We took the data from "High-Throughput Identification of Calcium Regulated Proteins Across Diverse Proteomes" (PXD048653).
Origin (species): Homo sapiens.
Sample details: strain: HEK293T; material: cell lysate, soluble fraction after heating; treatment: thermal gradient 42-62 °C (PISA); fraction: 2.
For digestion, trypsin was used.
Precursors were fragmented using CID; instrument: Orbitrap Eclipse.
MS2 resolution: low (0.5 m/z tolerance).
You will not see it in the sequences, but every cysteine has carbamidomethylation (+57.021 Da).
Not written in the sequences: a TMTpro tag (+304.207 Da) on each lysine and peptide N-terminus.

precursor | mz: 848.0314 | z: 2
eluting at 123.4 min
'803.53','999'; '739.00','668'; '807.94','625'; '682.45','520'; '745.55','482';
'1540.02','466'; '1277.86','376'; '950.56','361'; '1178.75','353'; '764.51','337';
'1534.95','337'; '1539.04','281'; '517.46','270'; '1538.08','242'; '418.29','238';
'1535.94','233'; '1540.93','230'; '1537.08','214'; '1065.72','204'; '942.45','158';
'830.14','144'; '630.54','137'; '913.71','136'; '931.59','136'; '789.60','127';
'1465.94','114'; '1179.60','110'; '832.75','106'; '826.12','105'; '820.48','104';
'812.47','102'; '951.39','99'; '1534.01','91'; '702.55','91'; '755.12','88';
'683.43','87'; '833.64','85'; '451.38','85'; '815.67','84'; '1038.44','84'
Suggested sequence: LVLDSVKLEA
Est. probability: 0.99
Modified residues: only the fixed ones
Calculated monoisotopic mass: 1694.0475 Da
Mass error: +0.4 ppm
Matched intensity: 56%
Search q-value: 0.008
Organism: Homo sapiens
Measured neutral mass: 1694.048 Da
Stretches of unproven order: S5-V6
Peak annotations: 418.29 (b(1)), 517.46 (b(2)), 630.54 (b(3)), 682.45 (b(7)^2), 739.00 (b(8)^2), 745.55 (b(4)), 764.51 (y(4)), 803.53 (b(9)^2), 913.71 (b(6)-H2O), 931.59 (b(6)), 950.56 (y(6)), 951.39 (y(6)+i), 1065.72 (y(7)), 1178.75 (y(8)), 1179.60 (y(8)+i), 1277.86 (y(9))